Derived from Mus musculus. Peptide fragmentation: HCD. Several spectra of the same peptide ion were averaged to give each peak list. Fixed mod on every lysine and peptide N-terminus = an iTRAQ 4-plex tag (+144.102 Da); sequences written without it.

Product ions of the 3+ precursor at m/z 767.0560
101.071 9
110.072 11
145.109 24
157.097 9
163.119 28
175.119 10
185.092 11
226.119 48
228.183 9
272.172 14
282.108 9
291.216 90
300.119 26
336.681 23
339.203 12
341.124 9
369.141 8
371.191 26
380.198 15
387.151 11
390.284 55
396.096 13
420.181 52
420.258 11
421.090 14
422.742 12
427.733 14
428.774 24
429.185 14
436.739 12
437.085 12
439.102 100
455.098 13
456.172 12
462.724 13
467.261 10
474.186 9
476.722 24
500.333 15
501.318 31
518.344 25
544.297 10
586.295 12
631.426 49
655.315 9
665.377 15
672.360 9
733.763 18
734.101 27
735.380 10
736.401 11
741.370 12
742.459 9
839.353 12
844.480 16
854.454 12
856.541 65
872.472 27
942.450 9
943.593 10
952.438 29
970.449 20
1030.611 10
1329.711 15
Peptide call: SRSS[+79.9663]QSLPSDSSPQLQVK (45%); alternatively SRS[+79.9663]SQSLPSDSSPQLQVK (35%); alternatively S[+79.9663]RSSQSLPSDSSPQLQVK (15%)
Fragment matches under the best match:
mz,ion
291.22,y1
390.28,y2
518.34,y3
631.43,y4
856.54,y6
428.77,y6(2+)
1030.61,y8
1329.71,y11
429.19,b6(2+)
970.45,b7
500.33,y3-H2O
501.32,y3-NH3
742.46,y5-NH3
420.26,y6-NH3(2+)
544.30,b4-H3PO4
672.36,b5-H3PO4
336.68,b5-H3PO4(2+)
839.35,b6-H2O
380.20,b6-H3PO4(2+)
420.18,b6-H2O(2+)
872.47,b7-H3PO4
952.44,b7-H2O
436.74,b7-H3PO4(2+)
476.72,b7-H2O(2+)
586.30,b10-H3PO4(2+)
942.45,a7
157.10,internal PS-CO
185.09,internal PS
226.12,internal PQ
282.11,internal PSD-H2O
300.12,internal PSD
339.20,internal PQL
387.15,internal PSDS
467.26,internal PQLQ
474.19,internal PSDSS
101.07,immonium Q
145.11,whole tag